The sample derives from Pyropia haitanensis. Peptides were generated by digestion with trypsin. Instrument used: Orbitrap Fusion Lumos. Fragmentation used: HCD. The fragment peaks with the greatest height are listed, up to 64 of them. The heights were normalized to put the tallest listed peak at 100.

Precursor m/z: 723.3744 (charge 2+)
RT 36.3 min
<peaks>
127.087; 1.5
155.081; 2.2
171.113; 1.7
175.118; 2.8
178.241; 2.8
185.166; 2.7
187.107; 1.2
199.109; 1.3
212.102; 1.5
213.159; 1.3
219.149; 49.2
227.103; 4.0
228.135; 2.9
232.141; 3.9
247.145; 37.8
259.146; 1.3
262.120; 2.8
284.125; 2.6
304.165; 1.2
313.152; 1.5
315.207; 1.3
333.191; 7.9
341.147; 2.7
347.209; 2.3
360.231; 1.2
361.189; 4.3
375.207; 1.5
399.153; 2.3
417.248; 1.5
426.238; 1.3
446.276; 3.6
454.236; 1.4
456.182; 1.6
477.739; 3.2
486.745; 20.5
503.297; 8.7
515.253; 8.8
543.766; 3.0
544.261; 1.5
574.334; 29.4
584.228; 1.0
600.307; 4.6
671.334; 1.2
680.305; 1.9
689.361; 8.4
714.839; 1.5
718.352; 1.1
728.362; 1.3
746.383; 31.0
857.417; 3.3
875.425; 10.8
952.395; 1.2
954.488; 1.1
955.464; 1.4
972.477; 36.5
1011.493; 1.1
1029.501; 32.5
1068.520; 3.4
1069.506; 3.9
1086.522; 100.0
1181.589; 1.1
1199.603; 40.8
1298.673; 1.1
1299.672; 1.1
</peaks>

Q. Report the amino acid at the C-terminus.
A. Arginine (R).

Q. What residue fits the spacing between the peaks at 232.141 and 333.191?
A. They sit 101.050 apart, and that matches threonine (T) (residue mass 101.048).

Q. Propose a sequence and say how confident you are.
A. FVIGGPEGDAGLTGR
Confidence in the match: very strong

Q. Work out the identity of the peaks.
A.
mz,ion
175.118,y1
232.141,y2
333.191,y3
446.276,y4
503.297,y5
574.334,y6
689.361,y7
746.383,y8
875.425,y9
972.477,y10
486.745,y10²⁺
1029.501,y11
515.253,y11²⁺
1086.522,y12
543.766,y12²⁺
1199.603,y13
600.307,y13²⁺
1298.673,y14
247.145,b2
360.231,b3
417.248,b4
857.417,y9-H2O
477.739,y10-H2O²⁺
1011.493,y11-H2O
1068.520,y12-H2O
1069.506,y12-NH3
1181.589,y13-H2O
219.149,a2
127.087,int. GP-CO
155.081,int. GP
171.113,int. IG
185.166,int. VI-CO
199.109,int. PE-CO
212.102,int. GGP
213.159,int. VI
227.103,int. PE
228.135,int. IGG
284.125,int. GPE
341.147,int. GGPE
399.153,int. PEGD
1299.672,y14 13C

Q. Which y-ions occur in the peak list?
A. y1, y2, y3, y4, y5, y6, y7, y8, y9, y10, y11, y12, y13 and y14.

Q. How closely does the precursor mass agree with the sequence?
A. Calculated m/z: 723.3728; error: +2.2 ppm.

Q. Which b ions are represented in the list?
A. b2, b3 and b4.

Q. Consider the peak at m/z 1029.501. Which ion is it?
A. The signal at m/z 1029.501 corresponds to y11, namely the last 11 residues (GPEGDAGLTGR), charge 1+.